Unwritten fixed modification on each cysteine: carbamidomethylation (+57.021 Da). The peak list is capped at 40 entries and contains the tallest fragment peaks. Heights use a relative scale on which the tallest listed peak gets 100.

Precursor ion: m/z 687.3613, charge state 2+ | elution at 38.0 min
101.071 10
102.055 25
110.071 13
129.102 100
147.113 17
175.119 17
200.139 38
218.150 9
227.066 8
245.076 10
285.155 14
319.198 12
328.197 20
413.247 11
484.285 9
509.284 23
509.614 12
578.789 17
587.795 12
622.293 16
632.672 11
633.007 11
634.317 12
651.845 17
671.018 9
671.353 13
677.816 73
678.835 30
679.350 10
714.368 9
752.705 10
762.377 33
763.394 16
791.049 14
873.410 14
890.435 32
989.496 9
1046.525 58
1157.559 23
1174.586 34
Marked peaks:
101.071 immonium Q
102.055 immonium E
129.102 y1-H2O
147.113 y1
200.139 b2
218.150 y2
285.155 internal-QGV
319.198 y3
328.197 b3
413.247 internal-KQGV
484.285 b5
578.789 b11++
587.795 y11++
634.317 y5
651.845 y12++
762.377 y7
873.410 y8-NH3
890.435 y8
989.496 y9
1046.525 y10
1157.559 y11-NH3
1174.586 y11
Top candidate: AKQGVQGAWETAK (99%)
Chemical formula: C60H96N18O19; Theoretical neutral mass: 1372.7099 Da; Error: -1.4 ppm; Matched intensity: 63%; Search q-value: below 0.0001; Observed mass: 1372.708 Da

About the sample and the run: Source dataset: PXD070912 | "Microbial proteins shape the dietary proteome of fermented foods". Experimental condition: material: tempeh; extract: SDS lysate, S-Trap tryptic peptides. For digestion, trypsin was used. Spectra were recorded on Orbitrap Exploris 480 using HCD fragmentation.